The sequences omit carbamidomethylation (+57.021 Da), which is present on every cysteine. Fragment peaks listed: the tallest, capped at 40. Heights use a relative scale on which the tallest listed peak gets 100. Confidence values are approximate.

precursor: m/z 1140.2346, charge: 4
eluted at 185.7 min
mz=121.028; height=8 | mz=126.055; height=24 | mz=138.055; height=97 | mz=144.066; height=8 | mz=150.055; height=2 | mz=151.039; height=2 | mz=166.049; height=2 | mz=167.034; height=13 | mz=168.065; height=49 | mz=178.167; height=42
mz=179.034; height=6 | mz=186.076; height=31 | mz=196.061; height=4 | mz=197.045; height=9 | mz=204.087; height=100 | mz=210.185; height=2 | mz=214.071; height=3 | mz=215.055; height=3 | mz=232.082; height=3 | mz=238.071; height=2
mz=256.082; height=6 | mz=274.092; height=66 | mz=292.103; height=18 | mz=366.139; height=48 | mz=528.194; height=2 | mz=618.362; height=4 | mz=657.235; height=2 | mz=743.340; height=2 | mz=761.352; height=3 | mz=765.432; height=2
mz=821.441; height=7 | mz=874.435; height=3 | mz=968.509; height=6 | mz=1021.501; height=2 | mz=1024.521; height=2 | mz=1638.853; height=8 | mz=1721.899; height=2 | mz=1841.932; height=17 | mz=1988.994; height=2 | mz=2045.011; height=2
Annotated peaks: ox HexNAc fragment at 138.055, ox HexNAc fragment at 144.066, ox HexNAc-2H2O at 168.065, ox HexNAc-H2O at 186.076, ox HexNAc at 204.087, ox NeuAc-H2O at 274.092, ox NeuAc at 292.103, ox HexHexNAc at 366.139, ox Hex2HexNAc at 528.194, y_5 at 618.362, ox HexHexNAcNeuAc at 657.235, b_7-H2O at 743.340, b_7 at 761.352, y_6 at 765.432, b_8 at 874.435, b_9 at 1021.501, Y0 at 1638.853, Y1 at 1841.932, Y2 at 2045.011
Peptide: MTQESALIFPFLNK, glycosylated (about 2919 Da of glycan, composition uncertain)
Match confidence: 90%
Observed mass: 4556.909 Da

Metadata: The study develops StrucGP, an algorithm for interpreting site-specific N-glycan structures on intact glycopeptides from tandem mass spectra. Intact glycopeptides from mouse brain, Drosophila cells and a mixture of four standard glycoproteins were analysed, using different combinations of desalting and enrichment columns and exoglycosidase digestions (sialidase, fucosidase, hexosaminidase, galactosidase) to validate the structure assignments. Recorded for this sample: organism: Mus musculus; material: brain; treatment: untreated; extract: C18 desalting, MAX then HILIC glycopeptide enrichment. The proteins had been digested by trypsin. Fragmentation by HCD; spectra measured on Orbitrap Fusion Lumos.